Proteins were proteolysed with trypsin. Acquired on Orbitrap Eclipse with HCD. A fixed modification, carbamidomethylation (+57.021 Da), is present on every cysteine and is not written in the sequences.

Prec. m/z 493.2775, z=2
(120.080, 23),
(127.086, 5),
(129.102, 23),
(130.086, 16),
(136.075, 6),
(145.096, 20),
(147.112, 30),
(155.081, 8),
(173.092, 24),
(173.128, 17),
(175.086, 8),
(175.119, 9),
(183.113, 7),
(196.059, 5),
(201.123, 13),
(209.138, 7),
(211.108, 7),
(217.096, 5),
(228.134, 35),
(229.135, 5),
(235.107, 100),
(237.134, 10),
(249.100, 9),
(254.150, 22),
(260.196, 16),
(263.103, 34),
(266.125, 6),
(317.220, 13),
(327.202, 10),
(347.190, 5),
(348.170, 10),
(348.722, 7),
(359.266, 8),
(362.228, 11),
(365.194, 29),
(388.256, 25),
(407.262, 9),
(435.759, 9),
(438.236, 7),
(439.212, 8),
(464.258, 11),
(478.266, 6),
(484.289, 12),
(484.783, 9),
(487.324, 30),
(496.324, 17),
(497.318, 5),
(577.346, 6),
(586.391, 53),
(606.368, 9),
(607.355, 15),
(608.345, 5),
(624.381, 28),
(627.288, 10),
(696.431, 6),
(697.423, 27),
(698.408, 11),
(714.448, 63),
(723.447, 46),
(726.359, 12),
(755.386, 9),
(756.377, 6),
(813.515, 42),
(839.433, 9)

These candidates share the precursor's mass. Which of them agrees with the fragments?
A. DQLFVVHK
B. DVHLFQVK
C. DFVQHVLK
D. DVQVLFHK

Which one? C, DFVQHVLK. Looking at matched b and y ions, we get 3 for A, 3 for B, 12 for C and 3 for D.

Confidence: 99%
Assignments: 147.112: y1 | 260.196: y2 | 359.266: y3 | 496.324: y4 | 624.381: y5 | 723.447: y6 | 362.228: y6++ | 435.759: y7++ | 263.103: b2 | 627.288: b5 | 726.359: b6 | 839.433: b7 | 129.102: y1-H2O | 130.086: y1-NH3 | 607.355: y5-NH3 | 235.107: a2 | 365.194: int VQH | 464.258: int VQHV | 120.080: F immonium